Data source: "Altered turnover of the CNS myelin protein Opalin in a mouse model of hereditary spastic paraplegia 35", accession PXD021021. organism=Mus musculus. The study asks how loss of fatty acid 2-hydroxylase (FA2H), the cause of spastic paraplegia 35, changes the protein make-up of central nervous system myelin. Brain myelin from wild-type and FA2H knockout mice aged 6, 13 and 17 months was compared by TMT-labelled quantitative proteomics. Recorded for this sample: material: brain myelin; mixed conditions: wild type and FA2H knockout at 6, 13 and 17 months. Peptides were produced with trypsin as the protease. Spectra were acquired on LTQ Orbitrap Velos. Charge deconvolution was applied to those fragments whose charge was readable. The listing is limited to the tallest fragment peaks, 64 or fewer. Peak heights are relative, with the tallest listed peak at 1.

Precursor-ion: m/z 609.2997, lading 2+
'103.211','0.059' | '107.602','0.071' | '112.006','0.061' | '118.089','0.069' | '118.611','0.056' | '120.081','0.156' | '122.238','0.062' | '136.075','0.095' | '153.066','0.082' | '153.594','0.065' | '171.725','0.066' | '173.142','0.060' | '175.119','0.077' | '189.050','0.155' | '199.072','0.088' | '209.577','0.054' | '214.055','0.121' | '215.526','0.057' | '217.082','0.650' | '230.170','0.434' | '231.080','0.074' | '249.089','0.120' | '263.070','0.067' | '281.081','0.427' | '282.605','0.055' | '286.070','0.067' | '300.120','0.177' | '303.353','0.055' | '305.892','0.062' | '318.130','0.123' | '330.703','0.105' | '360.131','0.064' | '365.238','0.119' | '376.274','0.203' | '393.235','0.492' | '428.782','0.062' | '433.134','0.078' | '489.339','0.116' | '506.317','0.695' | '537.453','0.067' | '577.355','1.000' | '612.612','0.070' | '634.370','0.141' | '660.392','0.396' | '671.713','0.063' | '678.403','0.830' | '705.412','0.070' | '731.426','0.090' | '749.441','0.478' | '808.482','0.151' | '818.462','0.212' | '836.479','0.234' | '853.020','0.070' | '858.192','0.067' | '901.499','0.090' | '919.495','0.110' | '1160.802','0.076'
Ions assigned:
immonium Y: 136.075
y2-CH4SO: 217.082
cleaved tag: 230.170
int(TM[Oxidation]-H2O): 231.080
int(TM[Oxidation]): 249.089
y2-H2O: 263.070
y2: 281.081
y3-CH4SO: 318.130
a1: 365.238
b1: 393.235
b2: 506.317
b3: 577.355
b4-H2O: 660.392
b4: 678.403
b5-H2O: 731.426
b5: 749.441
a6: 808.482
b6-H2O: 818.462
b6: 836.479
Candidate peptides:
- [TMT6plex]-YLATASTM[Oxidation]D (prob. 0.99)
PTMs: a TMT 6/10/11-plex tag on the N-terminus and oxidation on M8; Formula: C49[13C]4H85N10[15N]O19S; Theoretical neutral mass: 1216.5848 Da; Precursor error: +0.0 ppm; Matched intensity: 67%; Bond coverage: 7 of 8; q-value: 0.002; Protein match: Myelin basic protein (Mbp, P04370); Location: 146-154; Peptide ends: one end was not made by the enzyme